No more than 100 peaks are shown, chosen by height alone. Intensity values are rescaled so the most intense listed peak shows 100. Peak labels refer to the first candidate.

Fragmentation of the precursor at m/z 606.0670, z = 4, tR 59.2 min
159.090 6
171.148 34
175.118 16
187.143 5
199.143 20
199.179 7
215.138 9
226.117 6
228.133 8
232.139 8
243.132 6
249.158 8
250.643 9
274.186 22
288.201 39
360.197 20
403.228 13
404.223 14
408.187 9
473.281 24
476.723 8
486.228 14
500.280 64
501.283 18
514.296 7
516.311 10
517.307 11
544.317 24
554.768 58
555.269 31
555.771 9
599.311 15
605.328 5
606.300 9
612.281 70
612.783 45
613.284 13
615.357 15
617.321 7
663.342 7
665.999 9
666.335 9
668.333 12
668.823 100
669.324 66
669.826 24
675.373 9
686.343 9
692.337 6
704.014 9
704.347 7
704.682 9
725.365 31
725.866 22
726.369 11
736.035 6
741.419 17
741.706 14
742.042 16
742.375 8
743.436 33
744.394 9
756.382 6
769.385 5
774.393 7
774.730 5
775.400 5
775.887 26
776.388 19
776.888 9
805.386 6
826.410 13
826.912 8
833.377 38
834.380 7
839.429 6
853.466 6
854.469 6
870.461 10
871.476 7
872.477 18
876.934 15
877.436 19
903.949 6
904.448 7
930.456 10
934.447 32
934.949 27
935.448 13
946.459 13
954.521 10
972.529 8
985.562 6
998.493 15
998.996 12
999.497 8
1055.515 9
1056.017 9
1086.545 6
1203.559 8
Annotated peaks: 175.118 [y1]; 232.139 [y2]; 360.197 [y3]; 473.281 [y4]; 544.317 [y5]; 615.357 [y6]; 744.394 [y7]; 476.723 [y9^2]; 554.768 [y11^2]; 612.281 [y12^2]; 668.823 [y13^2]; 725.365 [y14^2]; 775.887 [y15^2]; 826.410 [y16^2]; 876.934 [y17^2]; 934.447 [y18^2]; 998.493 [y19^2]; 665.999 [y19^3]; 1055.515 [y20^2]; 704.014 [y20^3]; 741.706 [y21^3]; 199.143 [b2]; 871.476 [b8]; 972.529 [b9]; 839.429 [b16^2]; 903.949 [b17^2]; 853.466 [b8-H2O]; 954.521 [b9-H2O]; 930.456 [b18-H2O^2]; 1086.545 [b21-H2O^2]; 171.148 [a2]; 187.143 [int(TI-CO)]; 215.138 [int(TI)]; 228.133 [int(IN)]; 555.269 [y11^2 iso1]; 555.771 [y11^2 iso2]; 612.783 [y12^2 iso1]; 613.284 [y12^2 iso2]; 666.335 [y19^3 iso1]; 669.324 [y13^2 iso1]; 669.826 [y13^2 iso2]; 704.347 [y20^3 iso1]; 704.682 [y20^3 iso2]; 725.866 [y14^2 iso1]; 726.369 [y14^2 iso2]; 742.042 [y21^3 iso1]; 742.375 [y21^3 iso2]; 776.388 [y15^2 iso1]; 776.888 [y15^2 iso2]; 826.912 [y16^2 iso1]; 854.469 [b8-H2O iso1]; 877.436 [y17^2 iso1]; 904.448 [b17^2 iso1]; 934.949 [y18^2 iso1]; 935.448 [y18^2 iso2]; 998.996 [y19^2 iso1]; 999.497 [y19^2 iso2]; 1056.017 [y20^2 iso1]
Potential peptides:
1. VVINKDTTTIIDGVGEEAAIQGR with a sodium ion in place of a proton (+21.982 Da) (unlocalised): 90%
Neutral mass: 2420.239 Da

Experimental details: Proteolysis: trypsin. Recorded with HCD fragmentation (instrument: Orbitrap Fusion Lumos).